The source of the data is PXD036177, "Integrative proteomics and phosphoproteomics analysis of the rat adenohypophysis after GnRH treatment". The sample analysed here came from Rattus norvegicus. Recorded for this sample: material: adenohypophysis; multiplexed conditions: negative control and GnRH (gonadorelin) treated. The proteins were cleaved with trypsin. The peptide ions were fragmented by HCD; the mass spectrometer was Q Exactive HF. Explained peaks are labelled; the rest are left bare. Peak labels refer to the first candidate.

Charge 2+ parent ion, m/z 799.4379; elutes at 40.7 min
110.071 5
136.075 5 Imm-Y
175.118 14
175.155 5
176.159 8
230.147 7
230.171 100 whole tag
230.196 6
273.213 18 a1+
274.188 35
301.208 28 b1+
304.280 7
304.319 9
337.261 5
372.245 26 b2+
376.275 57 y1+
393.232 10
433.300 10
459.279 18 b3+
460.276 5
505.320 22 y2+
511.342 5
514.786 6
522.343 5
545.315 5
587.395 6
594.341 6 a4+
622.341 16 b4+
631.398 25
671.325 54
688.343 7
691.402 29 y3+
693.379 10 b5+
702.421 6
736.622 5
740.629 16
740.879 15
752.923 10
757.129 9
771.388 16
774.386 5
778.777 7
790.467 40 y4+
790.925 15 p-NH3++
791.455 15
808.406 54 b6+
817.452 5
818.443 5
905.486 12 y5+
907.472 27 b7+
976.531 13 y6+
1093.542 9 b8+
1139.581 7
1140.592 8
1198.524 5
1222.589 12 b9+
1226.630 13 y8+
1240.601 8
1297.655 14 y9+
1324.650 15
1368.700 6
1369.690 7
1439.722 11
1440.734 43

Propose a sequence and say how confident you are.
[TMT6plex]-AASYADVWEK[TMT6plex] (99%)

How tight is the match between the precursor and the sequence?
Compared with the calculated m/z (799.4350), the error amounts to +3.7 ppm.

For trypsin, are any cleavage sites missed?
It has none.